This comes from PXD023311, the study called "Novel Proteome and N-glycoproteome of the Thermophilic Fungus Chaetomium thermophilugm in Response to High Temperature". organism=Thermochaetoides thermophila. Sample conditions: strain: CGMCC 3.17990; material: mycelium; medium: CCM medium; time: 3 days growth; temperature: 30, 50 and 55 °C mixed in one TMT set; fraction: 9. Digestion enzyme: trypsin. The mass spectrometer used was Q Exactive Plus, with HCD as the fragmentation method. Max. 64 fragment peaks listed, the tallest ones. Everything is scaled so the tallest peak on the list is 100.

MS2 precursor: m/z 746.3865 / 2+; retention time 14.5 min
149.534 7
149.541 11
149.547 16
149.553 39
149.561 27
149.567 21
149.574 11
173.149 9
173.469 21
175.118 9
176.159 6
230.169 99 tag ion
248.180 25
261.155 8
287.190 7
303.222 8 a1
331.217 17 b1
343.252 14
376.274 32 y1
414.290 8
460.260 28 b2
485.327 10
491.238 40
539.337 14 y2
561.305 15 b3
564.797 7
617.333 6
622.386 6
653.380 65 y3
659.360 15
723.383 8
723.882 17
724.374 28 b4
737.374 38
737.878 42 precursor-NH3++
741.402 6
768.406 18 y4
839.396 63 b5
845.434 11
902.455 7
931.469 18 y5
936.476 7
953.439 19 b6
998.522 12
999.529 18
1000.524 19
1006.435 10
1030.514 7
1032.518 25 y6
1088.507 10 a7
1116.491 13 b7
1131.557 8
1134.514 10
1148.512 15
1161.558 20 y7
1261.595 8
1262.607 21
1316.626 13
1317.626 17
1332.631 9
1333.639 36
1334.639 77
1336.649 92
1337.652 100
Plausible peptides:
#1 [TMT6plex]-TETYDNYK[TMT6plex] [0.99]
Calculated monoisotopic mass: 1490.7659 Da
Matched intensity: 38%
Backbone bonds with an ion: 7 of 7
From protein: Ribosome biogenesis protein ENP2 (ENP2, G0S902)
Residues the ladder does not order: none